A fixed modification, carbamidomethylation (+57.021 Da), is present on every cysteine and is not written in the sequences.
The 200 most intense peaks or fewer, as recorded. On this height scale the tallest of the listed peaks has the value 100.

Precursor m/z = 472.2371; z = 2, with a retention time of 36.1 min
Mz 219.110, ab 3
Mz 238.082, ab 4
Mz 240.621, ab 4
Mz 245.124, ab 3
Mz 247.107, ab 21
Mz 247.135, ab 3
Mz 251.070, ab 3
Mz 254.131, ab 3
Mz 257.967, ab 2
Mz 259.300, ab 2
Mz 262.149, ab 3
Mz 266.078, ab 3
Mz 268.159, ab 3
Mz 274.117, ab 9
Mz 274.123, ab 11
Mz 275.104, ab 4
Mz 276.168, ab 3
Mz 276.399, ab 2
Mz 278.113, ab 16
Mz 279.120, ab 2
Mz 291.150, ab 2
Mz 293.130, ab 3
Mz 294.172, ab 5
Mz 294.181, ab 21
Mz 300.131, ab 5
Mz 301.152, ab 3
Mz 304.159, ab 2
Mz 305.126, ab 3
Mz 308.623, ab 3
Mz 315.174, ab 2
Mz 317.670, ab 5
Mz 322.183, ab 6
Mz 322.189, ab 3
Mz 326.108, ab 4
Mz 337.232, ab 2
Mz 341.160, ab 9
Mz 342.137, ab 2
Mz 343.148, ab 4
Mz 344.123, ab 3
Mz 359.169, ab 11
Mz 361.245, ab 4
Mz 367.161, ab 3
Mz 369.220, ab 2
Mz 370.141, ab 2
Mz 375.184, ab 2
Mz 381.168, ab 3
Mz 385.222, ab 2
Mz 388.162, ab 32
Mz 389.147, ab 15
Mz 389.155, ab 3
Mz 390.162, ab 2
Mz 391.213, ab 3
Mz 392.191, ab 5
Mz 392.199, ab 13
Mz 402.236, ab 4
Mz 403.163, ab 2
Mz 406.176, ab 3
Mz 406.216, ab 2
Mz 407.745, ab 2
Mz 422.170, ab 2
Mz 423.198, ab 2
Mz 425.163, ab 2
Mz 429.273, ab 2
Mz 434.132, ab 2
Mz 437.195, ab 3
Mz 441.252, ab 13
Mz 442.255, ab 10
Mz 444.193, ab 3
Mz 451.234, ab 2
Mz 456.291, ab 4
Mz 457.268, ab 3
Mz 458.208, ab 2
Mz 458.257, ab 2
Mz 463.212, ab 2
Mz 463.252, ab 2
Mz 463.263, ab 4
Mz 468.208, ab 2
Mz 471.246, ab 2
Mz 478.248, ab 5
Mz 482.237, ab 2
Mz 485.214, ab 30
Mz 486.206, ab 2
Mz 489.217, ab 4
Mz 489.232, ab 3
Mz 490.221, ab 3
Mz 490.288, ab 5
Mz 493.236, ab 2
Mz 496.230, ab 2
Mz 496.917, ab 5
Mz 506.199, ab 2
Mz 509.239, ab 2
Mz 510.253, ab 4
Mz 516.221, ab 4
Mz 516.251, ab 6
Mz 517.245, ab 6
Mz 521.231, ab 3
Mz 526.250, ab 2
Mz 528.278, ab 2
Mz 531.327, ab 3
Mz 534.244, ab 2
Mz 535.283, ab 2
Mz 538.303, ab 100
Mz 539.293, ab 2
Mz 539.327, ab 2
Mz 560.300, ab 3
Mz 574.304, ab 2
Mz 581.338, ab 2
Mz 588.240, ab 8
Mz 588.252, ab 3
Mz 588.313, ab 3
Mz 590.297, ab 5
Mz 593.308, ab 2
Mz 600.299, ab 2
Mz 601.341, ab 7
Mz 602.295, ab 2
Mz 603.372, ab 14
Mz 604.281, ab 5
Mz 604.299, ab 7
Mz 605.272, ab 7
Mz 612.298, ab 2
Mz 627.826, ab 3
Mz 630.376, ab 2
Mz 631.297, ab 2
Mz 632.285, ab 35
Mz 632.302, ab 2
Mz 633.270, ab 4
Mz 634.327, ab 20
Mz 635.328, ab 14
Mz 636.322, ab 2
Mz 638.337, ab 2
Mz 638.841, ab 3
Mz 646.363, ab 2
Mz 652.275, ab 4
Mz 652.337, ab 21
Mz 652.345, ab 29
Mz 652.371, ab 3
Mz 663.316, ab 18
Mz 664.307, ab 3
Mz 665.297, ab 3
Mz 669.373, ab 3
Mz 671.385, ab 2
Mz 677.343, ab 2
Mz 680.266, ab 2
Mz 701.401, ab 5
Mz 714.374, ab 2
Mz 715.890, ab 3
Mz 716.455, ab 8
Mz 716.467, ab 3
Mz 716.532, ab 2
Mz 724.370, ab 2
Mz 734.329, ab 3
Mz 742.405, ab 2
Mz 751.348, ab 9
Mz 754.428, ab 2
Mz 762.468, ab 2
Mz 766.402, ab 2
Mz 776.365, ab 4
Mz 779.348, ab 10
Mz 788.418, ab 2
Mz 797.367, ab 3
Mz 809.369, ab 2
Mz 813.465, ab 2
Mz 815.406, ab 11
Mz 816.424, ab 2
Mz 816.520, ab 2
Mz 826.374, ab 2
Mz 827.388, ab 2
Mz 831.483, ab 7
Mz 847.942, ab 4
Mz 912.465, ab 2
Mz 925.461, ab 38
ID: QYNPFFK
Est. probability: 99%
PTMs: none
Elemental formula: C47H62N10O11
Error: -0.3 ppm
Matched intensity: 35%
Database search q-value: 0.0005
Source protein: MBL fold metallo-hydrolase (D1632_16375, A0A3M7L7I0)
Location: 206-212
Order taken from the database: none
Annotated peaks: 538.303 (y4), 632.285 (b5-H2O), 388.162 (b3-H2O), 485.214 (b4-H2O), 652.345 (y5), 294.181 (y2), 389.147 (b3-NH3), 441.252 (y3), 392.199 (internal PFF), 359.169 (internal NPF), 815.406 (y6), 779.348 (b6-H2O), 274.117 (b2-H2O), 275.104 (b2-NH3), 633.270 (b5-NH3), 797.367 (b6), 406.176 (b3), 486.206 (b4-NH3)

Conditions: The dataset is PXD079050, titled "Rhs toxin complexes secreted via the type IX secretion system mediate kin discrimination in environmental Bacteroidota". Species of origin: Chryseobacterium nematophagum. The sample: material: culture supernatant (secreted proteins); time: overnight culture; extract: TCA precipitation. Cleavage enzyme: trypsin. Instrument | timsTOF HT.